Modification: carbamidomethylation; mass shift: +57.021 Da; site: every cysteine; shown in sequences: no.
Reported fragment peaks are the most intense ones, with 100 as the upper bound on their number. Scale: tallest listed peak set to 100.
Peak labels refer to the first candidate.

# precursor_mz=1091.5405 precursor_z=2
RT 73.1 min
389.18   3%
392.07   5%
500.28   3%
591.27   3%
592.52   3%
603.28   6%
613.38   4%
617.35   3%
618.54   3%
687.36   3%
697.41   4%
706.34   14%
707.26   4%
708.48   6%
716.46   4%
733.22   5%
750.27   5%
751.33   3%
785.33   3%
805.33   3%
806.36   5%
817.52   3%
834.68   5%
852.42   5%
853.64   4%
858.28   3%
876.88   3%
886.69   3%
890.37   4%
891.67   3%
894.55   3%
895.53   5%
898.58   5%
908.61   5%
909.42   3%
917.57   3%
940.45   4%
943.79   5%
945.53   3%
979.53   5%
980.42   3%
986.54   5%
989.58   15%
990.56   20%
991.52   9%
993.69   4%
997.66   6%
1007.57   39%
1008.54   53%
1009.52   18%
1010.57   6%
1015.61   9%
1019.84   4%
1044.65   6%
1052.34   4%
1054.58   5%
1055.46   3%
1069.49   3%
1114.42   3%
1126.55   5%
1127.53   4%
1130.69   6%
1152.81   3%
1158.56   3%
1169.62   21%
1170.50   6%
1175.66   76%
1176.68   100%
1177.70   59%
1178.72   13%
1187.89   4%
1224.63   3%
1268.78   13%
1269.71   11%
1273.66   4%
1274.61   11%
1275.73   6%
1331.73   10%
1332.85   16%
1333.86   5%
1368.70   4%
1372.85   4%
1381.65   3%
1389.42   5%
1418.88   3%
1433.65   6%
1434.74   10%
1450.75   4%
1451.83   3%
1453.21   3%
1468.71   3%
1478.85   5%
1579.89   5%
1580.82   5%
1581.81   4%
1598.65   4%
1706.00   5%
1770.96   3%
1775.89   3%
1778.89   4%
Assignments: 591.27 -> y5; 706.34 -> y6; 1175.66 -> y10; 1274.61 -> y11; 1331.73 -> y12; 1579.89 -> y14; 603.28 -> b5; 1007.57 -> b9; 1775.89 -> b16; 389.18 -> y3-H2O; 1158.56 -> y10-NH3; 890.37 -> b8-H2O; 989.58 -> b9-H2O; 990.56 -> b9-NH3; 979.53 -> a9; 707.26 -> y6 isotope; 991.52 -> b9-NH3 isotope; 1275.73 -> y11 isotope; 1580.82 -> y14 isotope
ID: VIM(ox)QDFTGVPCIVDLATMR, probability 0.99
Elemental formula: C94H156N24O29S3 | Intensity explained: 29% | Bond coverage: 7 of 18 | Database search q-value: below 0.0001 | Protein's organism: Cutibacterium granulosum | Observed mass: 2181.066 Da | Residues the ladder does not order: V1-D5, F6-T7, P10-V13, L15-A16, T17-R19

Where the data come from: Taxonomy: Cutibacterium granulosum DSM 20700. Proteins were digested with trypsin. The fragmentation method was CID, and the measurements were made on Orbitrap Fusion Lumos. The fragment scans are low resolution (about ±0.5 m/z).